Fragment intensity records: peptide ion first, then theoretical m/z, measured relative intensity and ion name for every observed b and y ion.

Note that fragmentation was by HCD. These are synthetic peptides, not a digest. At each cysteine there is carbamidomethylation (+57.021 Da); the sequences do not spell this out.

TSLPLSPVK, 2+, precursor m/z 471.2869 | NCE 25
840.519 | 37 = y8
795.461 | 2 = b8
753.487 | 155 = y7
640.403 | 999 = y6
599.340 | 2 = b6
543.350 | 35 = y5
512.308 | 6 = b5
430.266 | 43 = y4
420.763 | 1 = y8^2
399.224 | 5 = b4
377.247 | 172 = y7^2
343.234 | 53 = y3
320.705 | 247 = y6^2
302.171 | 34 = b3
272.179 | 1 = y5^2
246.181 | 2 = y2
189.087 | 169 = b2
147.113 | 16 = y1

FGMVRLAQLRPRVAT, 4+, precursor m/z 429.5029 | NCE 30
562.849 | 33 = y10^2
543.325 | 43 = y5
523.312 | 999 = y14^3
508.970 | 11 = b13^3
506.307 | 15 = y9^2
504.305 | 124 = y13^3
470.788 | 4 = y8^2
460.625 | 31 = y12^3
446.272 | 4 = y4
427.602 | 12 = y11^3
406.759 | 4 = y7^2
272.166 | 5 = y5^2
205.097 | 15 = b2
191.103 | 7 = y2
120.066 | 20 = y1

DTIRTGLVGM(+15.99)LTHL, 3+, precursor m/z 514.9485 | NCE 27
1060.546 | 17 = b10
913.510 | 63 = b9
899.502 | 6 = y8
856.489 | 192 = b8
786.418 | 166 = y7
757.420 | 999 = b7
714.406 | 25 = y13^2
687.349 | 899 = y6
663.882 | 378 = y12^2
644.336 | 226 = b6
637.842 | 7 = b12^2
630.328 | 146 = y5
607.340 | 121 = y11^2
587.318 | 18 = b11^2
587.315 | 18 = b5
530.776 | 27 = b10^2
529.289 | 7 = y10^2
486.267 | 42 = b4
483.293 | 210 = y4
457.259 | 43 = b9^2
450.255 | 8 = y8^2
428.748 | 53 = b8^2
393.713 | 265 = y7^2
379.214 | 130 = b7^2
370.208 | 166 = y3
344.178 | 218 = y6^2
330.166 | 6 = b3
322.672 | 64 = b6^2
315.668 | 67 = y5^2
269.161 | 141 = y2
242.150 | 9 = y4^2
217.082 | 93 = b2
132.102 | 73 = y1

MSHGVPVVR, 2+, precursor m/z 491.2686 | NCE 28
850.489 | 56 = y8
807.418 | 12 = b8
763.457 | 85 = y7
708.350 | 18 = b7
626.398 | 621 = y6
569.377 | 90 = y5
512.229 | 121 = b5
470.309 | 422 = y4
425.748 | 281 = y8^2
413.160 | 85 = b4
382.232 | 999 = y7^2
356.139 | 93 = b3
274.187 | 14 = y2
219.080 | 19 = b2
175.119 | 96 = y1

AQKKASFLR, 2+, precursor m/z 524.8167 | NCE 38
849.531 | 622 = y7
721.436 | 999 = y6
593.341 | 844 = y5
522.303 | 200 = y4
435.271 | 65 = y3
425.269 | 223 = y7^2
328.198 | 62 = b3
288.203 | 122 = y2
200.103 | 207 = b2
175.119 | 838 = y1

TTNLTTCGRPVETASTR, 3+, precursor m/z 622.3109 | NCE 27
882.439 | 29 = y16^2
860.447 | 89 = y8
831.915 | 869 = y15^2
774.894 | 338 = y14^2
718.352 | 999 = y13^2
667.828 | 428 = y12^2
617.304 | 209 = y11^2
537.289 | 144 = y10^2
535.283 | 48 = y5
531.277 | 26 = b5
434.236 | 23 = y4
430.230 | 63 = b4
317.146 | 138 = b3
203.103 | 276 = b2
175.119 | 69 = y1